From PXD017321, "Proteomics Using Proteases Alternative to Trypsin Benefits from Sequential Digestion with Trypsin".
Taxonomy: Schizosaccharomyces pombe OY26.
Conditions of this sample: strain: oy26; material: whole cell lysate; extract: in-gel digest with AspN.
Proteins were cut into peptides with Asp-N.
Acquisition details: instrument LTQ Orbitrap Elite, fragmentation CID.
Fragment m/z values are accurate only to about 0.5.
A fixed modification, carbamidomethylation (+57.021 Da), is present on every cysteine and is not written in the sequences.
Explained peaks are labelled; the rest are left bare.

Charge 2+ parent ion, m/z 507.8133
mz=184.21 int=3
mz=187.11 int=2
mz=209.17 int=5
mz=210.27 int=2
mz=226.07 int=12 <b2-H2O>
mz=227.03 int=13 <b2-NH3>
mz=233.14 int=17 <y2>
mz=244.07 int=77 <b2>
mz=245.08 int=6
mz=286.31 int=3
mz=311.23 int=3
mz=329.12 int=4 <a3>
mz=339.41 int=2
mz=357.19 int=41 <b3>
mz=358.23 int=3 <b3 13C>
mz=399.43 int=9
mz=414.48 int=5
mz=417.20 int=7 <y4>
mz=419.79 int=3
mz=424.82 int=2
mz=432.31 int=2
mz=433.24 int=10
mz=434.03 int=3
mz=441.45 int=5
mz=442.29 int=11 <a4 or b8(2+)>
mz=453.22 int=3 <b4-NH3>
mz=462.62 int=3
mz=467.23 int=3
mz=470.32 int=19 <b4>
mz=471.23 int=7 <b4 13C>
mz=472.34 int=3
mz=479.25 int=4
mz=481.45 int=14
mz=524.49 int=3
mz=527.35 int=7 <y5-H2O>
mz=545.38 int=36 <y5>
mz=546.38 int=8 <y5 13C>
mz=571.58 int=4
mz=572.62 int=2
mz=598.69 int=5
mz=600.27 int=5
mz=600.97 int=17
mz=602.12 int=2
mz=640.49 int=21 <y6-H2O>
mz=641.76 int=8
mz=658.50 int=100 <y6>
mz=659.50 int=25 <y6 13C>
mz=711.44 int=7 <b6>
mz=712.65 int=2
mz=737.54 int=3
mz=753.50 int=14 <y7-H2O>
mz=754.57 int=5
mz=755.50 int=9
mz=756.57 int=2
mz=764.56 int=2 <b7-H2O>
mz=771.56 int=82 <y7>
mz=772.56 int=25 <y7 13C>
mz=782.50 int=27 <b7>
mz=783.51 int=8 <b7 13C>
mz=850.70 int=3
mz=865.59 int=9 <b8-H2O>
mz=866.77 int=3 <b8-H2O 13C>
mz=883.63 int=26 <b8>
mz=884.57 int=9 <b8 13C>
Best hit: DQILKLATI
Assignment confidence: 98%
Alternatives: -
Formula: C46H83N11O14 | Calculated mass: 1013.6121 Da | Precursor error: -0.0 ppm | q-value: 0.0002 | Stretches of unproven order: D1-Q2